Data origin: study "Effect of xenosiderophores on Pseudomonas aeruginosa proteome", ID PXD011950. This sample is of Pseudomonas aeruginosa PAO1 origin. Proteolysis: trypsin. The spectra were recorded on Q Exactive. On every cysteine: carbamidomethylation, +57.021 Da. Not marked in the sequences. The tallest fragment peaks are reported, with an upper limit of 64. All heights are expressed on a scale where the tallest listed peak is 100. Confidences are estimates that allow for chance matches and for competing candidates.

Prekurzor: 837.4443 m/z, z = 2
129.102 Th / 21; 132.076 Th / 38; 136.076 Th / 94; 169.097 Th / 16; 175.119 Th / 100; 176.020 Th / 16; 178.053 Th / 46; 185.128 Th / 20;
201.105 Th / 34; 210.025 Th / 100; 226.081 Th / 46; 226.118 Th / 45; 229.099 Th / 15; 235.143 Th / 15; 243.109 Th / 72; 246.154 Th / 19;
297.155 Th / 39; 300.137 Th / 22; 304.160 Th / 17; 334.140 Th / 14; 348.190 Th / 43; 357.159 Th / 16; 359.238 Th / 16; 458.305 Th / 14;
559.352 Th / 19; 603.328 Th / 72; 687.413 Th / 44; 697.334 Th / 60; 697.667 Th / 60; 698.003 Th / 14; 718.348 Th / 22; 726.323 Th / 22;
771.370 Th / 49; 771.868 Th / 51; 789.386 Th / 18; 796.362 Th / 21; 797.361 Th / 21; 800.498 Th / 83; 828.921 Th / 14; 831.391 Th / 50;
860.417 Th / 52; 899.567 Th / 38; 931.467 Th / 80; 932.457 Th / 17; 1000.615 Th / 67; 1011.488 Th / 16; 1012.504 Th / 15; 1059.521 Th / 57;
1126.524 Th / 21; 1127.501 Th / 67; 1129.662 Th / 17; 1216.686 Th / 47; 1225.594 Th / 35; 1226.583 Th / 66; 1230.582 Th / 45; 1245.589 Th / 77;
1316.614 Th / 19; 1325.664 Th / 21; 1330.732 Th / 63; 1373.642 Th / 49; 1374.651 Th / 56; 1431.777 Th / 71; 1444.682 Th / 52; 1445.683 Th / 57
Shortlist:
1) NQTNSETVLQTVLAR - very strong, 99%
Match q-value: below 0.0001
From protein: Type 4 fimbrial biogenesis protein PilX (pilX, Q9HVM9)
Location: 177-191
Species: Pseudomonas aeruginosa
Observed mass: 1672.874 Da
Identified fragments: y1 at 175.12; b2-NH3 at 226.08; b2 at 243.11; y2 at 246.15; y3 at 359.24; y4 at 458.31; y5 at 559.35; y6 at 687.41; y7 at 800.50; p-NH3²⁺ at 828.92; y8 at 899.57; y9 at 1000.62; y10 at 1129.66; y11 at 1216.69; y12 at 1330.73; y13 at 1431.78
Apparently also in the isolation window: MPAGAGEQAAADWLER (2+, m/z 836.89): b2 at 229.10; b3 at 300.14; y2 at 304.16; b4 at 357.16; y4 at 603.33; y5 at 718.35; y6 at 789.39; y8 at 931.47; y9 at 1059.52; y11 at 1245.59; y12 at 1316.61; y13 at 1373.64; y14 at 1444.68